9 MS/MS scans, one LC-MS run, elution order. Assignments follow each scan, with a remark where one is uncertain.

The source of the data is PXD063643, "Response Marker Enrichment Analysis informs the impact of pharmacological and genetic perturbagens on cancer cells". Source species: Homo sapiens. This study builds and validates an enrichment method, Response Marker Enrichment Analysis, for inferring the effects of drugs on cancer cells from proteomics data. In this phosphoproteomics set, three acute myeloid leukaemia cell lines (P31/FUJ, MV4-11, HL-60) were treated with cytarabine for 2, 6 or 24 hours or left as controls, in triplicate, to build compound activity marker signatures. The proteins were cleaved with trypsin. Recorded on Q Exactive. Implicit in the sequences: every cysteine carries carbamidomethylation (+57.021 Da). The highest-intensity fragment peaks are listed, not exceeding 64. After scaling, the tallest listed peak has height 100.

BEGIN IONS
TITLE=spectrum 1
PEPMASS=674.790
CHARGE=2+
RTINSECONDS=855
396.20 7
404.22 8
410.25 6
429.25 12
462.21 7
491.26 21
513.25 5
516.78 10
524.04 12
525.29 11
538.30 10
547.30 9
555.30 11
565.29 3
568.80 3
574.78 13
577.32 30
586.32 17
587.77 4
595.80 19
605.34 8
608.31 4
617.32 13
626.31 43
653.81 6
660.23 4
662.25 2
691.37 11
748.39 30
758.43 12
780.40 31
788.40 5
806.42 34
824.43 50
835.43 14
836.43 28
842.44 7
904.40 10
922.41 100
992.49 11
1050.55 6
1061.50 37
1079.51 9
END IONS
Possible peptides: {"ATSSS(ph)SGSLSATGR": "35%", "ATSS(ph)SSGSLSATGR": "25%", "ATS(ph)SSSGSLSATGR": "20%", "AT(ph)SSSSGSLSATGR": "10%"}
Same sequence; the site is what is uncertain.
Peak labels for the first candidate:
mz,ion
404.22,y4
491.26,y5
691.37,y7
748.39,y8
835.43,y9
586.32,y6-H2O

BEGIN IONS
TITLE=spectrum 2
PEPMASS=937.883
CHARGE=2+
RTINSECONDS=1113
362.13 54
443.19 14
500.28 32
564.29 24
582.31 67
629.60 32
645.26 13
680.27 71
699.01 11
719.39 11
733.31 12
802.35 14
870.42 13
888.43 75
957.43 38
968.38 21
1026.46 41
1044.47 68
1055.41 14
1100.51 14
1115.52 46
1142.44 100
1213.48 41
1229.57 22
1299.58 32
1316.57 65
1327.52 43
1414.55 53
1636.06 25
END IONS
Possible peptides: {"METVSNASSSSNPSS(ph)PGR": "70%", "METVSNASSSSNPS(ph)SPGR": "20%"}
Same sequence; the site is what is uncertain.
Peak labels for the first candidate:
mz,ion
680.27,y6
968.38,y9
1055.41,y10
1142.44,y11
1213.48,y12
1327.52,y13
1414.55,y14
362.13,b3
733.31,b7
582.31,y6-H3PO4
870.42,y9-H3PO4
957.43,y10-H3PO4
1044.47,y11-H3PO4
1115.52,y12-H3PO4
1316.57,y14-H3PO4
443.19,b4-H2O
645.26,b6-NH3
802.35,b8-H2O

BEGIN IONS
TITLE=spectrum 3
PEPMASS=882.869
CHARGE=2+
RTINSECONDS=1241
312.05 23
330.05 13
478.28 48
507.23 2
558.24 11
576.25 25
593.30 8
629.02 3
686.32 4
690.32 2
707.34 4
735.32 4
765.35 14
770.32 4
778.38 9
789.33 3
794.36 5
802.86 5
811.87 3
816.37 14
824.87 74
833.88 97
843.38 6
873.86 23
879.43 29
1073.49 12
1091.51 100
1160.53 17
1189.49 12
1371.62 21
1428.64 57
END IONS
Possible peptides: {"HTGPNS(ph)PDTANDGFVR": "99%"}
Intensity explained: 75%
Peak labels:
mz,ion
478.28,y4
593.30,y5
707.34,y6
778.38,y7
879.43,y8
1091.51,y10
735.32,y13^2
507.23,b5
690.32,y6-NH3
1073.49,y10-H2O
1160.53,y11-H3PO4
1371.62,y13-H3PO4
686.32,y13-H3PO4^2
1428.64,y14-H3PO4
765.35,y15-H3PO4^2
576.25,b6-H3PO4
1189.49,b12-H3PO4
833.88,parent-H3PO4^2
873.86,parent-H2O^2

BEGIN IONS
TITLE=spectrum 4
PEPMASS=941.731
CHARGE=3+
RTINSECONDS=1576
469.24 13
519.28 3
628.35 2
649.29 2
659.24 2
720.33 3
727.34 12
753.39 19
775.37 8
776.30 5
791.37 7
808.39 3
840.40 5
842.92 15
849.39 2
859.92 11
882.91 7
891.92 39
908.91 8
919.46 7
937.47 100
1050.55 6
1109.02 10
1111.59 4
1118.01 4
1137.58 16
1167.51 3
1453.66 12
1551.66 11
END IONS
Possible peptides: {"GECSGPATVNNSS(ph)DTESIPSPHTEAAK": "20%", "GECSGPATVNNS(ph)SDTESIPSPHTEAAK": "20%", "GECSGPAT(ph)VNNSSDTESIPSPHTEAAK": "10%", "GECSGPATVNNSSDT(ph)ESIPSPHTEAAK": "5%"}
Same sequence; the site is what is uncertain.
Peak labels for the first candidate:
mz,ion
519.28,y5
753.39,y7
937.47,y9
469.24,y9^2
1050.55,y10
1137.58,y11
659.24,b7
919.46,y9-H2O
649.29,int(PSPHTE)

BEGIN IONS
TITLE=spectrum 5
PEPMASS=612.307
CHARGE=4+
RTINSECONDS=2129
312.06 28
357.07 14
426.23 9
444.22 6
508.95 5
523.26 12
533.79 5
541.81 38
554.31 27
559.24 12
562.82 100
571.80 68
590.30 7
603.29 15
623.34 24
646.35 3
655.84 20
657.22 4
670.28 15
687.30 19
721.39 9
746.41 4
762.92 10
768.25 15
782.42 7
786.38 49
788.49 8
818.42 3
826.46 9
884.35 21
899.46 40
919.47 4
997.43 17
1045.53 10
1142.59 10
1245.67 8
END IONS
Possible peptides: {"AKS(ph)ELTLTPDPAPPMAHSPLHR": "65%", "AKSELTLT(ph)PDPAPPMAHSPLHR": "15%", "AKSELT(ph)LTPDPAPPMAHSPLHR": "5%"}
Same sequence; the site is what is uncertain.
Peak labels for the first candidate:
mz,ion
746.41,y6
1045.53,y9
523.26,y9^2
1142.59,y10
571.80,y10^2
655.84,y12^2
919.47,y17^2
826.46,b8-H3PO4

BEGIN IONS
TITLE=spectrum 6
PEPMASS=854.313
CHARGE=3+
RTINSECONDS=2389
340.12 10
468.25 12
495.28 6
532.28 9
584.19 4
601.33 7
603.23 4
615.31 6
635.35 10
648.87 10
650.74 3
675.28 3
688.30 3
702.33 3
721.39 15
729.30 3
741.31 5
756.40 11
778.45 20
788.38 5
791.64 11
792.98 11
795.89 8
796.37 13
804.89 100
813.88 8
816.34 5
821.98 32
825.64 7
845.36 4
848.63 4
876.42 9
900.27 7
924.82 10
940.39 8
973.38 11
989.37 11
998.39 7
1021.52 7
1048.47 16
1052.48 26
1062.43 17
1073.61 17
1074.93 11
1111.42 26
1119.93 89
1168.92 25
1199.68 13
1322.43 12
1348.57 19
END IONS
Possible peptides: {"SHDEDSERCS(ph)DDGDNFFSFSK": "50%", "SHDEDS(ph)ERCSDDGDNFFSFSK": "35%"}
Same sequence; the site is what is uncertain.
Peak labels for the first candidate:
mz,ion
468.25,y4
615.31,y5
876.42,y7
1048.47,y9
989.37,y16^2
1111.42,y18^2
1168.92,y19^2
584.19,b5
900.27,b15^2
940.39,y16-H3PO4^2
1062.43,y18-H3PO4^2
1119.93,y19-H3PO4^2
650.74,b11-H3PO4^2
924.82,b16-H3PO4^2
848.63,parent-NH3^3

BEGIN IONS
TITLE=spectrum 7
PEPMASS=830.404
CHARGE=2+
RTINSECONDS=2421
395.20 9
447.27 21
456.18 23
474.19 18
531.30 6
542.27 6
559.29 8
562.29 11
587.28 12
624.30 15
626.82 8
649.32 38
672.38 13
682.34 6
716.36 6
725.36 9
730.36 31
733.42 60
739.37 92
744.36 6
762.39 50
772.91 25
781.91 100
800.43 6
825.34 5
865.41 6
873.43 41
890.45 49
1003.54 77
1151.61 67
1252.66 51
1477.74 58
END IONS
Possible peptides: {"LS(ph)QTFLQLSDGDKK": "55%", "LSQT(ph)FLQLSDGDKK": "35%"}
Same sequence; the site is what is uncertain.
Peak labels for the first candidate:
mz,ion
562.29,y5
649.32,y6
762.39,y7
890.45,y8
1003.54,y9
873.43,y8-NH3
559.29,b5-H3PO4
672.38,b6-H3PO4
800.43,b7-H3PO4

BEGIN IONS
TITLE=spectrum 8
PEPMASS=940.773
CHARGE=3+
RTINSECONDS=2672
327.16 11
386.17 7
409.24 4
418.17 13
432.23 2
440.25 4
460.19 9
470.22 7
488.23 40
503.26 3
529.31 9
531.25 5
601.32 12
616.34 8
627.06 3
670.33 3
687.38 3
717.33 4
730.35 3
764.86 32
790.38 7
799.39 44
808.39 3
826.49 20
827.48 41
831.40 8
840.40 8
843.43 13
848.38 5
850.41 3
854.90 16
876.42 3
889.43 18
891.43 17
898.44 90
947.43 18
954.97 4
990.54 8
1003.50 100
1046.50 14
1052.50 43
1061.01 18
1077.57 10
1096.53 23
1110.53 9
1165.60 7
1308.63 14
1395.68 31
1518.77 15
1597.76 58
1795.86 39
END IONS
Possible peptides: {"SAVCIADPLPTPS(ph)QEKSQTELPDEK": "80%", "SAVCIADPLPTPSQEKS(ph)QTELPDEK": "15%"}
Same sequence; the site is what is uncertain.
Peak labels for the first candidate:
mz,ion
488.23,y4
601.32,y5
730.35,y6
831.40,y7
1046.50,y9
848.38,y14^2
947.43,y16^2
1052.50,y18^2
418.17,b4
531.25,b5
717.33,b7
470.22,y4-H2O
1597.76,y14-H3PO4
799.39,y14-H3PO4^2
1795.86,y16-H3PO4
898.44,y16-H3PO4^2
954.97,y17-H3PO4^2
1003.50,y18-H3PO4^2
1061.01,y19-H3PO4^2
1096.53,y20-H3PO4^2
503.26,a5

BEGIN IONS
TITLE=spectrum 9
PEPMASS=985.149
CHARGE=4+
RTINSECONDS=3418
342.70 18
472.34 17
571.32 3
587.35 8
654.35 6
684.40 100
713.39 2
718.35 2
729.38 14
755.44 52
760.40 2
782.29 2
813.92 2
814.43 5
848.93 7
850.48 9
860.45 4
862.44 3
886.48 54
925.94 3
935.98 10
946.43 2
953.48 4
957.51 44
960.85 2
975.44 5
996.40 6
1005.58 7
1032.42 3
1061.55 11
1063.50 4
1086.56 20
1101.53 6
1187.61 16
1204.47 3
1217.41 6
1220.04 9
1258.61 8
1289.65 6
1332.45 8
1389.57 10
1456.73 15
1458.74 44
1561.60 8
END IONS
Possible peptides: {"IDEPSTPYHSM(ox)MGDDEDACS(ph)DTEATEAMAPDILAR": "30%", "IDEPSTPYHSMM(ox)GDDEDACS(ph)DTEATEAMAPDILAR": "30%"}
Same sequence; the site is what is uncertain.
Peak labels for the first candidate:
mz,ion
587.35,y5
684.40,y6
342.70,y6^2
755.44,y7
886.48,y8
957.51,y9
1086.56,y10
1187.61,y11